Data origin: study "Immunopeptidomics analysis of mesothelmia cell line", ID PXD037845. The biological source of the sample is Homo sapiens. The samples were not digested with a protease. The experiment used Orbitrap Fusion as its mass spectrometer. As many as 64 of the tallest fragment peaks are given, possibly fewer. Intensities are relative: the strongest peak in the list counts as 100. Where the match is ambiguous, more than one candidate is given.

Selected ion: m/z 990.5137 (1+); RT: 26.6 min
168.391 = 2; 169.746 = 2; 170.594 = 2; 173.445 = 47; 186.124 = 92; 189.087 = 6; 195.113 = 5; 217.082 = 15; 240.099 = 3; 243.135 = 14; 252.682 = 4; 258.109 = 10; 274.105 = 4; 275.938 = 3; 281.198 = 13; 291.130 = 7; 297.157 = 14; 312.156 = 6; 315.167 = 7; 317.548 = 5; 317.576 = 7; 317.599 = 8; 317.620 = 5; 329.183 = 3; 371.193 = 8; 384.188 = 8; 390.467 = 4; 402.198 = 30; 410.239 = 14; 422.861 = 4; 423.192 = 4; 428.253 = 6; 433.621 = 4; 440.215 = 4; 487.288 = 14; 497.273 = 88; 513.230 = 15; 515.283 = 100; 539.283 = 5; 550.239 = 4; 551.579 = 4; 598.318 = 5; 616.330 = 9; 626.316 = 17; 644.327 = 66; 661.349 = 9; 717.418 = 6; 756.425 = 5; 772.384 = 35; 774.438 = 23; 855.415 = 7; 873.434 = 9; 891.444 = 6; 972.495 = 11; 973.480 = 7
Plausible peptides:
1. SEGKLEQTV (prob. 99%)
Theoretical neutral mass: 989.5029 Da
Precursor error: +3.5 ppm
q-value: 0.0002
Stretches of unproven order: S1-E2
Fragment matches: int GK = 186.124 | a2 = 189.087 | b2 = 217.082 | int EQ-18 = 240.099 | int LE = 243.135 | int EQ = 258.109 | b3 = 274.105 | int EGK-18 = 297.157 | int EGK = 315.167 | y3-18 = 329.183 | int LEQ = 371.193 | b4-18 = 384.188 | b4 = 402.198 | int EGKL = 428.253 | a5 = 487.288 | b5-18 = 497.273 | b5 = 515.283 | a6 = 616.330 | b6-18 = 626.316 | b6 = 644.327 | y6 = 717.418 | y7-18 = 756.425 | b7 = 772.384 | y7 = 774.438 | b8-18 = 855.415 | b8 = 873.434 | parent-18 = 972.495 | parent-17 = 973.480